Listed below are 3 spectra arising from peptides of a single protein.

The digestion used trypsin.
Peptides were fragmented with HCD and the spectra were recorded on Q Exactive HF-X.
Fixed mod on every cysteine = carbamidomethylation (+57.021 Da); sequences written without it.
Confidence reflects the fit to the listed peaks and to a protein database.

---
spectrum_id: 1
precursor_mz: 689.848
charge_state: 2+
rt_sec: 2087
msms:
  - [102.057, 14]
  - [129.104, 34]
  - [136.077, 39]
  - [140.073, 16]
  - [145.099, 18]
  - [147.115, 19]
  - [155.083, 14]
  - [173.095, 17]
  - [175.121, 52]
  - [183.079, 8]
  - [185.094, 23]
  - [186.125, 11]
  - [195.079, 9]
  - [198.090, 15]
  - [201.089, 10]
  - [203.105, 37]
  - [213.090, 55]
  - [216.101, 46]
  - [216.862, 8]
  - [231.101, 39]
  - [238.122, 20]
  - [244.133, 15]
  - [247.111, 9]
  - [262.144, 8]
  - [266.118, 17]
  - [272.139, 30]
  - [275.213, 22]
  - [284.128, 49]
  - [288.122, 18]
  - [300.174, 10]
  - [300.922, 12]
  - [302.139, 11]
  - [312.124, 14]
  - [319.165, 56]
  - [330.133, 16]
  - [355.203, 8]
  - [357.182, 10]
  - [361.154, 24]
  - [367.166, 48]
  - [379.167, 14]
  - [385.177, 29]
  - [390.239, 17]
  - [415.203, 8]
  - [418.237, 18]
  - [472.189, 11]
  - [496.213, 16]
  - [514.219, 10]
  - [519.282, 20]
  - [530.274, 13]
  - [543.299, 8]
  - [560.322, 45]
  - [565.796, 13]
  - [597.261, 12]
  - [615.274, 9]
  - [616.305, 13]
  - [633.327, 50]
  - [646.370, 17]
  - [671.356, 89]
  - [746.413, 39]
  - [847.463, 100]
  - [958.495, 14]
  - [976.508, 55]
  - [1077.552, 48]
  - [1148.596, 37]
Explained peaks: 147.115 y1 | 262.144 y2 | 319.165 y3 | 418.237 y4 | 519.282 y5 | 633.327 y6 | 746.413 y7 | 847.463 y8 | 976.508 y9 | 1077.552 y10 | 1148.596 y11 | 231.101 b2 | 302.139 b3 | 129.104 y1-H2O | 244.133 y2-H2O | 616.305 y6-NH3 | 958.495 y9-H2O | 530.274 y10-H2O^2+ | 565.796 y11-H2O^2+ | 213.090 b2-H2O | 284.128 b3-H2O | 385.177 b4-H2O | 514.219 b5-H2O | 615.274 b6-H2O | 102.057 a1 | 203.105 a2 | 145.099 int TA-CO | 155.083 int TA-H2O | 173.095 int TA | 198.090 int NT-H2O | 216.101 int NT
Proposed sequence: ETATETLNTVGDK (confident, 99%)

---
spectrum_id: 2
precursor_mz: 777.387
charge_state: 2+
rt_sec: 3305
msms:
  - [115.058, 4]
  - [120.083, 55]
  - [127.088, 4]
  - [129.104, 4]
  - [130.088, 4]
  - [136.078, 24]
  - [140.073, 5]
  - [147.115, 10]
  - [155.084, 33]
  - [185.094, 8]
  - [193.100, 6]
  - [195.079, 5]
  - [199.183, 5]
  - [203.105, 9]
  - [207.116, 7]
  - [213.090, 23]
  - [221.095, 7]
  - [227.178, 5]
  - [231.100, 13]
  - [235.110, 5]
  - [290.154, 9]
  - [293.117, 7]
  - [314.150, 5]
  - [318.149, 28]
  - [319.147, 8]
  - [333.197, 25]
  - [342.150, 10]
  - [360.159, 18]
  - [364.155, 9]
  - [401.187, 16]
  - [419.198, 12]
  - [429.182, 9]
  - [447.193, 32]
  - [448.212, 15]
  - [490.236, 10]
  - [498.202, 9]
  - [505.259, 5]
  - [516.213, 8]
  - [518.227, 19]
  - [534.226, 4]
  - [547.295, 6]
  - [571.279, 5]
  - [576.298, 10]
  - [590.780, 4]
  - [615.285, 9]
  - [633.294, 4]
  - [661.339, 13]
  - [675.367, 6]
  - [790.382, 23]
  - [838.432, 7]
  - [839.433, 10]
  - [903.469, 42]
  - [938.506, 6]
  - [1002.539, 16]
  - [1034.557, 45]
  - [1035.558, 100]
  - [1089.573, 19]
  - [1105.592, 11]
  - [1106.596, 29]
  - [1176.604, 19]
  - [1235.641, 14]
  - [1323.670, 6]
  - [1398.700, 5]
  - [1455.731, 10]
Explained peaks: 147.115 y1 | 333.197 y2 | 547.295 y4 | 661.339 y5 | 790.382 y6 | 903.469 y7 | 1002.539 y8 | 1089.573 y9 | 1176.604 y10 | 1323.670 y11 | 231.100 b2 | 129.104 y1-H2O | 130.088 y1-NH3 | 213.090 b2-H2O | 360.159 b3-H2O | 447.193 b4-H2O | 534.226 b5-H2O | 633.294 b6-H2O | 203.105 a2 | 401.187 int VDW | 120.083 immonium F
Proposed sequence: ETFSSVIENVDWK (confident, 99%)

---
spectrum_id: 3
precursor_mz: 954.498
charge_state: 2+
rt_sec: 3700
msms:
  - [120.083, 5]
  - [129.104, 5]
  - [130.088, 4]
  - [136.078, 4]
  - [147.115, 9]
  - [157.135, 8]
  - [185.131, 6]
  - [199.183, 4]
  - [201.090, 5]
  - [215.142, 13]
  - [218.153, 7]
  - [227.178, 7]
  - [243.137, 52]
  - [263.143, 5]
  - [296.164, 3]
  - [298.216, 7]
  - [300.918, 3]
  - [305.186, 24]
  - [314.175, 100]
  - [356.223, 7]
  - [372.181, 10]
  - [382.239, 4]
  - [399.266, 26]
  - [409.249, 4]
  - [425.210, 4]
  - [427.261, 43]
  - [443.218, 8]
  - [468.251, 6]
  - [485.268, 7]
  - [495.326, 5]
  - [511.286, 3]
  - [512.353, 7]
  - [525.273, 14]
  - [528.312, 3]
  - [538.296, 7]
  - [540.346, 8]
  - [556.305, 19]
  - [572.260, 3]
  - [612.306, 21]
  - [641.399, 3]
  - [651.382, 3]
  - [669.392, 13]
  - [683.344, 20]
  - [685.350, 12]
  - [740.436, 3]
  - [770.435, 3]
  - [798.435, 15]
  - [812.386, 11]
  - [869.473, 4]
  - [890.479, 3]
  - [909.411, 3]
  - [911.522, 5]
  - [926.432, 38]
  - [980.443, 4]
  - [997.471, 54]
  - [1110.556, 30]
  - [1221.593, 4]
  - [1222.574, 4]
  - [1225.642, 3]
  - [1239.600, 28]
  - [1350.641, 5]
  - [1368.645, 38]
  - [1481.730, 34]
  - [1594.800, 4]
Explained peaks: 147.115 y1 | 218.153 y2 | 305.186 y3 | 468.251 y4 | 525.273 y5 | 612.306 y6 | 683.344 y7 | 812.386 y8 | 926.432 y9 | 997.471 y10 | 1110.556 y11 | 1239.600 y12 | 1368.645 y13 | 1481.730 y14 | 243.137 b2 | 314.175 b3 | 427.261 b4 | 540.346 b5 | 669.392 b6 | 798.435 b7 | 911.522 b8 | 1225.642 b11 | 129.104 y1-H2O | 130.088 y1-NH3 | 909.411 y9-NH3 | 980.443 y10-NH3 | 1221.593 y12-H2O | 1222.574 y12-NH3 | 1350.641 y13-H2O | 296.164 b3-H2O | 409.249 b4-H2O | 651.382 b6-H2O | 215.142 a2 | 399.266 a4 | 512.353 a5 | 641.399 a6 | 770.435 a7 | 157.135 int AI-CO | 185.131 int AI | 199.183 int IL-CO | 201.090 int EA | 227.178 int IL | 298.216 int AIL | 356.223 int ILE | 372.181 int LEE | 443.218 int EELA | 485.268 int ILEE | 136.078 immonium Y
Proposed sequence: LEAILEELANEASGYSAK (confident, 99%)

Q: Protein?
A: Daptomycin-sensing surface protein LiaX (liaX, A0AAW9JQL8, Carnobacterium maltaromaticum).

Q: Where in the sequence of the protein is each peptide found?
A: LEAILEELANEASGYSAK (95-112), ETATETLNTVGDK (209-221), ETFSSVIENVDWK (235-247).

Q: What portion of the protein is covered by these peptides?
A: The peptides cover 44 of the 528 residues, i.e. 8%.